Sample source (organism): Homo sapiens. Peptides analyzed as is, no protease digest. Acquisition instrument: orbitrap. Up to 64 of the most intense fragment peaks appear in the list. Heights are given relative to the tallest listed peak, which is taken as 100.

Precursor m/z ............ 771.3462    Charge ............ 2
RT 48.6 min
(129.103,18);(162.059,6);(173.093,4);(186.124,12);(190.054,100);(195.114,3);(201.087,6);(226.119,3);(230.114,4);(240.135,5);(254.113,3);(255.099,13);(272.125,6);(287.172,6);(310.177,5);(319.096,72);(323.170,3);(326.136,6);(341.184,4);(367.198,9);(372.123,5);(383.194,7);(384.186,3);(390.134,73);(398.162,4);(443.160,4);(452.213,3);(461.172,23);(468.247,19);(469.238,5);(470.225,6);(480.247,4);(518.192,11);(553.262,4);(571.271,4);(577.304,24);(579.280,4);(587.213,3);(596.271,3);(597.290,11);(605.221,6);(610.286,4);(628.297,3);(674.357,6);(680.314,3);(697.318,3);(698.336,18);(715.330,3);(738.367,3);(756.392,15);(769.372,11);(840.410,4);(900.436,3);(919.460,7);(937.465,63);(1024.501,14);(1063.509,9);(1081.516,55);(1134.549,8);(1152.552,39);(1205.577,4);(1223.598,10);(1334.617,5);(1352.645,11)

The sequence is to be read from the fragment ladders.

Taking the precursor at m/z 771.3462 with its charge of 2+, we get a neutral mass of 1540.678 Da.

y series | from C-terminus | start H2O + H+ (19.018):
y2 310.177: +291.159 = a gap that fits K + Y (order open)
y3 367.198: +57.021 = G
y4 468.247: +101.049 = T
y5 597.290: +129.043 = E
y6 698.336: +101.046 = T
y7 769.372: +71.036 = A
y8 840.410: +71.038 = A
y9 937.465: +97.055 = P
y10 1024.501: +87.036 = S
y11 1081.516: +57.015 = G
y12 1152.552: +71.036 = A
y13 1223.598: +71.046 = A
y14 1352.645: +129.047 = E
Beyond the last y ion, up to the whole peptide (MH+): 189.04 = M(+15.99) with the terminal +42.01

b ions in order from the N-terminus, measured from a proton (1.007):
b1 190.054: +189.047 = M(+15.99) with the terminal +42.01
b2 319.096: +129.042 = E
b3 390.134: +71.038 = A
b4 461.172: +71.038 = A
b5 518.192: +57.020 = G
b6 605.221: +87.029 = S

Result: (+42.01)-M(+15.99)EAAGSPAATETG{291.159}, incomplete where a mass is shown.

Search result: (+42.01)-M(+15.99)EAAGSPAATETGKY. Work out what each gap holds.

291.159 = KY (calculated 291.158)
Its calculated mass is 1540.672 Da, and the precursor gives 1540.678.

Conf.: 99%
Explained peaks: 310.177 [y2+] | 367.198 [y3+] | 468.247 [y4+] | 597.290 [y5+] | 698.336 [y6+] | 769.372 [y7+] | 840.410 [y8+] | 937.465 [y9+] | 469.238 [y9++] | 1024.501 [y10+] | 1081.516 [y11+] | 1152.552 [y12+] | 1223.598 [y13+] | 1352.645 [y14+] | 190.054 [b1+] | 319.096 [b2+] | 390.134 [b3+] | 461.172 [b4+] | 518.192 [b5+] | 605.221 [b6+] | 579.280 [y5-H2O+] | 919.460 [y9-H2O+] | 1063.509 [y11-H2O+] | 1134.549 [y12-H2O+] | 1205.577 [y13-H2O+] | 1334.617 [y14-H2O+] | 255.099 [b2-CH4SO+] | 326.136 [b3-CH4SO+] | 372.123 [b3-H2O+] | 443.160 [b4-H2O+] | 587.213 [b6-H2O+] | 162.059 [a1+] | 173.093 [AT internal] | 186.124 [GK internal] | 201.087 [EA internal] | 240.135 [PAA internal] | 254.113 [EAA-H2O internal] | 272.125 [EAA internal] | 287.172 [TGK internal] | 341.184 [PAAT internal] | 470.225 [PAATE internal] | 571.271 [PAATET internal]